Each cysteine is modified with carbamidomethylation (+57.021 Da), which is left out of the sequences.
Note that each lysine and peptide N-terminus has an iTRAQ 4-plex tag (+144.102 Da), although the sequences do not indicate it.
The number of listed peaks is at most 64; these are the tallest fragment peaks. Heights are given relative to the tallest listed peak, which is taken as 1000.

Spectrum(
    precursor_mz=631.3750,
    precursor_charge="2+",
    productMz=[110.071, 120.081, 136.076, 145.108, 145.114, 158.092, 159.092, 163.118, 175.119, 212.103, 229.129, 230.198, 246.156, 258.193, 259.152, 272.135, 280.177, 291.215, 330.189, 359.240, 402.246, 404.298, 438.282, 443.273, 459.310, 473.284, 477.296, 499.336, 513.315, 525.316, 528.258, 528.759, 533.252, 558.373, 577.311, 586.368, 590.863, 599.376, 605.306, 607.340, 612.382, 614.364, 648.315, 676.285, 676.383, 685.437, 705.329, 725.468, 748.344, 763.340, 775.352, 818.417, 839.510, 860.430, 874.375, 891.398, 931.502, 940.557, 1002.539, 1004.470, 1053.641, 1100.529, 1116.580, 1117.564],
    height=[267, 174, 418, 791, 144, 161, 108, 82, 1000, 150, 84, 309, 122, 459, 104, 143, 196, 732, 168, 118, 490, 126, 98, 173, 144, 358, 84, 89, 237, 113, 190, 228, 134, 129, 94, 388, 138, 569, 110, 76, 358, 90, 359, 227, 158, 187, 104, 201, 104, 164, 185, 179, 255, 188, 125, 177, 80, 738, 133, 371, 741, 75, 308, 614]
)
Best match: LTNLVIAM(+15.99)AR
Match confidence: 99%
PTMs: oxidation on M8
Molecular formula: C52[13C]3H100N15[15N]O15S
Cleavages seen: 7 of 9
From protein: A-kinase anchor protein 3 (Akap3, O88987)
Protein's organism: Mus musculus
Observed mass: 1260.735 Da
Stretches of unproven order: I6-M8
Peak labels: 175.12 (y1), 246.16 (y2), 577.31 (y5), 676.38 (y6), 258.19 (b1), 359.24 (b2), 473.28 (b3), 586.37 (b4), 685.44 (b5), 158.09 (y1-NH3), 229.13 (y2-NH3), 513.32 (y5-CH4SO), 612.38 (y6-CH4SO), 725.47 (y7-CH4SO), 839.51 (y8-CH4SO), 940.56 (y9-CH4SO), 230.20 (a1), 558.37 (a4), 599.38 (prec-CH4SO 2+), 145.11 (cleaved tag)

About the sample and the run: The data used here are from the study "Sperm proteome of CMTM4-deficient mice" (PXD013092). The sample analysed here came from Mus musculus. Experimental condition: material: sperm; itraq mix: Cmtm4 knockout and wild type. Protein digestion was performed with trypsin. Acquisition was done on Q Exactive.